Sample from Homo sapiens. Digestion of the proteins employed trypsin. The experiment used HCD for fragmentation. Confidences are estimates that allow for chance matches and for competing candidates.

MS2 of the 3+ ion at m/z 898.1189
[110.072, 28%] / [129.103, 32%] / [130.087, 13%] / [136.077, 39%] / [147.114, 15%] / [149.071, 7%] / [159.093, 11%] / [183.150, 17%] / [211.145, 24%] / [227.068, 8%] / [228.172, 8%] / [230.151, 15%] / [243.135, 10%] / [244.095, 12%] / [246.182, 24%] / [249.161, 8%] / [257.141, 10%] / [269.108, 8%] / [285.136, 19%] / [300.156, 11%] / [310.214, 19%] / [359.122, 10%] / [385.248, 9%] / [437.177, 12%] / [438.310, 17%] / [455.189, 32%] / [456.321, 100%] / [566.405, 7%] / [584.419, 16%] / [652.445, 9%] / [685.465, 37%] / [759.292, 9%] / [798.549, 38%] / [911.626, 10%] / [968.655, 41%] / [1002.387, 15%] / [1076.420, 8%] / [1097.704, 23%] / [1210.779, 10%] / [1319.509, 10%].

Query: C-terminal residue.
Lysine, K.

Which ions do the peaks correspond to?
147.114 = y1 +K; 246.182 = y2 +V; 456.321 = y4 +PI; 584.419 = y5 +K; 685.465 = y6 +T; 798.549 = y7 +L; 911.626 = y8 +L; 968.655 = y9 +G; 1097.704 = y10 +E; 1210.779 = y11 +L; 455.189 = b3 +WMH; 1076.420 = b8; 1319.509 = b10 +QD; 129.103 = y1-H2O; 130.087 = y1-NH3; 228.172 = y2-H2O; 438.310 = y4-H2O; 437.177 = b3-H2O; 183.150 = internal PI-CO; 211.145 = internal PI; 230.151 = internal TK; 243.135 = internal LE; 244.095 = internal DQ; 257.141 = internal HF-CO; 269.108 = internal MH; 285.136 = internal HF; 300.156 = internal LEG; 310.214 = internal PIV; 359.122 = internal DQD; 385.248 = internal GLLT; 110.072 = immonium H; 136.077 = immonium Y; 159.093 = immonium W

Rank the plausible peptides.
WMHFTEEDQDYLEGLLTKPIVK [high]